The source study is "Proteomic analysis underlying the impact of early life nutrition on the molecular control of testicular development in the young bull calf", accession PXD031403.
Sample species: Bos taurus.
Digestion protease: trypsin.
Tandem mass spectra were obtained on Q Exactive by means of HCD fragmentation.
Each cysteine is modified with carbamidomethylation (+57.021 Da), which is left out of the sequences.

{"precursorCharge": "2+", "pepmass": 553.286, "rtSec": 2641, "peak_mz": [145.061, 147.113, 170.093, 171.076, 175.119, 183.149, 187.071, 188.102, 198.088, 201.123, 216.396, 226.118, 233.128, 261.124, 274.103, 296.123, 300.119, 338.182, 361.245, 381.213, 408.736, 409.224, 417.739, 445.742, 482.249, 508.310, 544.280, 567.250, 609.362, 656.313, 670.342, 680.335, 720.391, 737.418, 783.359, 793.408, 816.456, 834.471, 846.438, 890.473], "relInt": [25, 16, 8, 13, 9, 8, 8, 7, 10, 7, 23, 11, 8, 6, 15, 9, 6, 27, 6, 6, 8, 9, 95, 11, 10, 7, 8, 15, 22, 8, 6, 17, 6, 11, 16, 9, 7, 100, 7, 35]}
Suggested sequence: QSPLLNDYR
Probability: 99%
Elemental formula: C48H76N14O16
Share of listed intensity explained: 23%
Cleavages seen: 5 of 8
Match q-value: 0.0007
Protein's organism: Bos taurus
Precursor neutral mass: 1104.557 Da
Order not fixed by the main ion series: Q1-S2, P3-L4, N6-D7
Fragment ions: 175.119 [y1], 188.102 [a2], 198.088 [b2-H2O], 296.123 [b3-NH3], 338.182 [y2], 445.742 [y7++], 544.280 [p-H2O++], 567.250 [y4], 680.335 [y5], 890.473 [y7]